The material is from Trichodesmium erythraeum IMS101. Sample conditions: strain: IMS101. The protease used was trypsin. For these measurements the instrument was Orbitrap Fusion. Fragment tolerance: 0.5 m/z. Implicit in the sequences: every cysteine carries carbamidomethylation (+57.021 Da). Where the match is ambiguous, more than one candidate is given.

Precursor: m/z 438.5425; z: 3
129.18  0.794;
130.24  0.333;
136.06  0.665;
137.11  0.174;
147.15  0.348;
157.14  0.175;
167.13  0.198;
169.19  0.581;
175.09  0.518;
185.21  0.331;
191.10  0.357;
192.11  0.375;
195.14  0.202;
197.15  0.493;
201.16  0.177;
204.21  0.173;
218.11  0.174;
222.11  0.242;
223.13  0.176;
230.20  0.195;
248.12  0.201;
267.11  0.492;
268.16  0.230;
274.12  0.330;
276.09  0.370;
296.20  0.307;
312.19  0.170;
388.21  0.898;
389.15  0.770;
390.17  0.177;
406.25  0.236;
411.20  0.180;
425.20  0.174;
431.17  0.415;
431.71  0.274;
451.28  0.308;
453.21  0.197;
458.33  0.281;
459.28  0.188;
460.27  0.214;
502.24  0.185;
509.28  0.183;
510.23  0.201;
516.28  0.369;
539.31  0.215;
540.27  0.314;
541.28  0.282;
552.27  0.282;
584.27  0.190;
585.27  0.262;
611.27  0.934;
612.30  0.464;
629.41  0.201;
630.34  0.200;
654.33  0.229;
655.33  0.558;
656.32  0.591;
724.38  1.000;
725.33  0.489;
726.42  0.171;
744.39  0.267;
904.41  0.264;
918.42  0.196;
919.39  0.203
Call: MYTGHLCIYR [firm, 99%]
Modified residues: only the fixed ones | Calculated monoisotopic mass: 1312.6056 Da | Explained intensity: 29% | Bonds covered: 7 of 9 | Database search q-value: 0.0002 | Protein: Glycosyl transferase, family 2 (Tery_2707, Q111C8) | Location: 974-983 | Organism: Trichodesmium erythraeum | Neutral mass: 1312.606 Da
Peak identities: 136.06 imm Y | 157.14 y1-H2O | 175.09 y1 | 267.11 a2 | 425.20 a4 | 431.17 y6^2 | 451.28 y3 | 453.21 b4 | 510.23 y8^2 | 611.27 y4 | 612.30 y4 isotope | 724.38 y5 | 725.33 y5 isotope | 918.42 y7